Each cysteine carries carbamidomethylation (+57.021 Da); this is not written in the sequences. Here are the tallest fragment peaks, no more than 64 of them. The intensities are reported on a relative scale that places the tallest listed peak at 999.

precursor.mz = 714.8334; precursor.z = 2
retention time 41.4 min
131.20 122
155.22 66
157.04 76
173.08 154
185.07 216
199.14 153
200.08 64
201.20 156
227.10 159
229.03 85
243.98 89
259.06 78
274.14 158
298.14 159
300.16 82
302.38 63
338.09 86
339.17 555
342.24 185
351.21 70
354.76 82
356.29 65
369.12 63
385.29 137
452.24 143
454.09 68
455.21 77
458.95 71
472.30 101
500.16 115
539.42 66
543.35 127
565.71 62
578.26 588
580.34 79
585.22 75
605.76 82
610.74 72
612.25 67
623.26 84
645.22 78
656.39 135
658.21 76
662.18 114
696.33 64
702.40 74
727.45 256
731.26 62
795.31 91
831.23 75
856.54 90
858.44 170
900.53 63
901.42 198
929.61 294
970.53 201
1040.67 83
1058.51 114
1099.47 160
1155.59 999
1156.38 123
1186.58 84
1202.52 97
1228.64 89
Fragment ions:
y1: 185.07
y3: 339.17
y4: 452.24
y5: 580.34
y6: 727.45
y7: 856.54
y8: 970.53
y9: 1099.47
y10: 1228.64
b2: 201.20
b6: 702.40
b7-H2O: 831.23
a2: 173.08
Peptide call: AEEENEFQIPGR(+10) (confidence 0.99)
Formula: C54[13C]6H91N13[15N]4O23 | Precursor error: -2.4 ppm | Bond coverage: 9 of 11 | Protein match: Spartin (SPART, Q8N0X7) | Protein positions: 342-353 | Taxon: Homo sapiens | Neutral mass: 1427.652 Da | Order taken from the database: A1-E2, P10-G11

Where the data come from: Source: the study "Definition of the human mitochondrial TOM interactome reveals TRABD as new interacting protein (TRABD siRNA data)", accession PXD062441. Species: Homo sapiens. The sample: strain: HEK293 Flp-In T-REx; material: whole cell lysate; medium: SILAC DMEM high glucose with 10% dialyzed FBS; time: 72 h after siRNA transfection; silac mix: TRABD siRNA versus non-targeting siRNA. Peptides were produced with trypsin as the protease. Peptides were fragmented with HCD and the spectra were recorded on Orbitrap Ascend. Fragments were measured at unit resolution, so match them within 0.5 m/z.